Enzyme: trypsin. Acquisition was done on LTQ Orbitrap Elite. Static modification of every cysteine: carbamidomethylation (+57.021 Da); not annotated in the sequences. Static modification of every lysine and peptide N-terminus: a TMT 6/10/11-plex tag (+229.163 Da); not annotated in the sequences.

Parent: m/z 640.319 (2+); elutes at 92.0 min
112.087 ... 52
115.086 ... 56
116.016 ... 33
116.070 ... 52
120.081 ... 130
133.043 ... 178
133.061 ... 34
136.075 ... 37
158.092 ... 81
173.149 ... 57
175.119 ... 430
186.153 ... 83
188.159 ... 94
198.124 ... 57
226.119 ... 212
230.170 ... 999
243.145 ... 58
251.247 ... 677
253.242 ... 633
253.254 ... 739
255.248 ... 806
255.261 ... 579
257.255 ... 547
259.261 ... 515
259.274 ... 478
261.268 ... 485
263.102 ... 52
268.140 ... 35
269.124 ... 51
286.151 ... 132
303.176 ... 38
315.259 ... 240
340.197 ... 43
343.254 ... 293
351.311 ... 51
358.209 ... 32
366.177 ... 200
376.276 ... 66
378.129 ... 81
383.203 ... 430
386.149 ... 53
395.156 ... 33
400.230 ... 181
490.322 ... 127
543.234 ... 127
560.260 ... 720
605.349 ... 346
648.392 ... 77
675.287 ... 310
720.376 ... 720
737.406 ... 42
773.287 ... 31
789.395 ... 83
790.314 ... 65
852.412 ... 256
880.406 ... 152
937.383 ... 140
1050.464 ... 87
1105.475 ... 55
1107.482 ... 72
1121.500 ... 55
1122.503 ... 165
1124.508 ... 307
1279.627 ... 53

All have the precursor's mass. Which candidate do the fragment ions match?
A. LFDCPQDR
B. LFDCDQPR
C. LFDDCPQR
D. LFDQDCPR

C fits best. Tally of matched b and y ions: 7 for A, 9 for B, 12 for C and 7 for D.

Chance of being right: 0.99
Annotated peaks: imm R-NH3 (112.087), imm F (120.081), imm C(cam) (133.043), y1-NH3+ (158.092), y1+ (175.119), whole tag (230.170), y2-NH3+ (286.151), y2+ (303.176), a1+ (315.259), b1+ (343.254), internal FDD (378.129), y3-NH3+ (383.203), internal CPQ (386.149), y3+ (400.230), b2+ (490.322), y4-NH3+ (543.234), y4+ (560.260), b3+ (605.349), y5+ (675.287), b4+ (720.376), y6-NH3+ (773.287), y6+ (790.314), a5+ (852.412), b5+ (880.406), y7+ (937.383), p+ (1279.627)